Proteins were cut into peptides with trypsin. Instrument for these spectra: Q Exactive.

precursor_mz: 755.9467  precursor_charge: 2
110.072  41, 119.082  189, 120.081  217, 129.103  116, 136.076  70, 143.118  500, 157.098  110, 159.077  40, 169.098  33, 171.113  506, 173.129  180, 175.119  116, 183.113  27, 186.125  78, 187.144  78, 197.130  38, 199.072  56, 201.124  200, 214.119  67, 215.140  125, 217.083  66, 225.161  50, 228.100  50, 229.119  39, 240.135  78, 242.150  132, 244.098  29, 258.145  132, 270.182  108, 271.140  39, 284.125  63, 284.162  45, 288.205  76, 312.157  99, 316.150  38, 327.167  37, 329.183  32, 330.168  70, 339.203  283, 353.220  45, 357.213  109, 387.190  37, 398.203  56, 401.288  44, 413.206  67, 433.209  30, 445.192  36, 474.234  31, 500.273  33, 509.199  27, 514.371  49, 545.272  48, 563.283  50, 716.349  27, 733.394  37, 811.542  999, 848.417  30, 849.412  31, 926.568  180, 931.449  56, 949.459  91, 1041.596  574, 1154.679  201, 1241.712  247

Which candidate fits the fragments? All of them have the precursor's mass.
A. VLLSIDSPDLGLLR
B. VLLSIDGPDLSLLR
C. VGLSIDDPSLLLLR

It's C: VGLSIDDPSLLLLR. Number of matched b and y ions: 3 for A, 3 for B and 12 for C.

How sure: firm
Interpreted peaks:
| m/z | ion |
|---|---|
| 175.119 | y1 |
| 288.205 | y2 |
| 401.288 | y3 |
| 514.371 | y4 |
| 811.542 | y7 |
| 926.568 | y8 |
| 1041.596 | y9 |
| 1154.679 | y10 |
| 1241.712 | y11 |
| 157.098 | b2 |
| 270.182 | b3 |
| 357.213 | b4 |
| 339.203 | b4-H2O |
| 129.103 | a2 |
| 143.118 | internal-GL-CO |
| 171.113 | internal-GL |
| 173.129 | internal-LS-CO |
| 183.113 | internal-LS-H2O |
| 201.124 | internal-LS |
| 229.119 | internal-ID |
| 240.135 | internal-GLS-H2O |
| 258.145 | internal-GLS |
| 316.150 | internal-SID |
| 413.206 | internal-DPSL |